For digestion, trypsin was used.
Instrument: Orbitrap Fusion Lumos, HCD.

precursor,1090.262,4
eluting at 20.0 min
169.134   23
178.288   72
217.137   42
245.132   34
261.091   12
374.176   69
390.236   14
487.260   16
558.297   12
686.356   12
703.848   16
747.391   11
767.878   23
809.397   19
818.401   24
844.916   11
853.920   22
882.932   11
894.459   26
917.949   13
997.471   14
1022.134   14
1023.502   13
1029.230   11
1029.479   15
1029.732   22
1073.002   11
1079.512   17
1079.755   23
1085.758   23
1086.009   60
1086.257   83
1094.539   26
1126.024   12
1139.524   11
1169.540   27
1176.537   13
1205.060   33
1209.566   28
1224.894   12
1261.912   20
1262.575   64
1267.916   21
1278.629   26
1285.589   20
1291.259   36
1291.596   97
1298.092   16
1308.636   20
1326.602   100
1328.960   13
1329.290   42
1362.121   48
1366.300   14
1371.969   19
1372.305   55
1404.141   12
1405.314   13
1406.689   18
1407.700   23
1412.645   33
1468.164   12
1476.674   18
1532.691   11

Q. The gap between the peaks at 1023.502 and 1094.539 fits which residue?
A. The observed gap, 71.037, agrees with the residue mass of alanine (A), 71.037.

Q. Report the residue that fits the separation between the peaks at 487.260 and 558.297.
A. Here the gap is 71.037, a match for alanine (A) with its residue mass of 71.037.

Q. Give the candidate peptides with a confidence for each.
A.
1. LMEIAQQQHAQQQTAGADASANNAKDDDVVDAEFEEVKDK (99%)

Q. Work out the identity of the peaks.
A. 390.236 [y3 +KDK]; 747.391 [y6 +EEV]; 894.459 [y7 +F]; 1023.502 [y8 +E]; 1094.539 [y9 +A]; 1209.566 [y10 +D]; 1308.636 [y11 +V]; 1407.700 [y12 +V]; 1126.024 [y20++]; 1169.540 [y21++ +S]; 1205.060 [y22++ +A]; 1262.575 [y23++ +D]; 1298.092 [y24++ +A]; 1326.602 [y25++ +G]; 1362.121 [y26++ +A]; 1412.645 [y27++ +T]; 1476.674 [y28++ +Q]; 1139.524 [y32+++]; 1224.894 [y34+++ +QQ]; 1291.259 [y36+++ +AQ]; 1328.960 [y37+++ +I]; 1371.969 [y38+++ +E]; 1029.230 [y38++++]; 245.132 [b2 +LM]; 374.176 [b3 +E]; 487.260 [b4 +I]; 558.297 [b5 +A]; 686.356 [b6 +Q]; 1278.629 [b11]; 1406.689 [b12 +Q]; 703.848 [b12++]; 767.878 [b13++ +Q]; 818.401 [b14++ +T]; 853.920 [b15++ +A]; 917.949 [b17++ +GA]; 1366.300 [b38+++]; 1404.141 [y27-NH3++]; 1468.164 [y28-NH3++]; 809.397 [b14-H2O++]; 844.916 [b15-H2O++]; 217.137 [a2]; 1085.758 [p-H2O++++]; 1086.009 [p-NH3++++]; 261.091 [internal ME]; 1029.479 [y38++++ 13C]; 1029.732 [y38++++ 13C2]; 1086.257 [p-NH3++++ 13C]; 1291.596 [y36+++ 13C]; 1329.290 [y37+++ 13C]; 1372.305 [y38+++ 13C]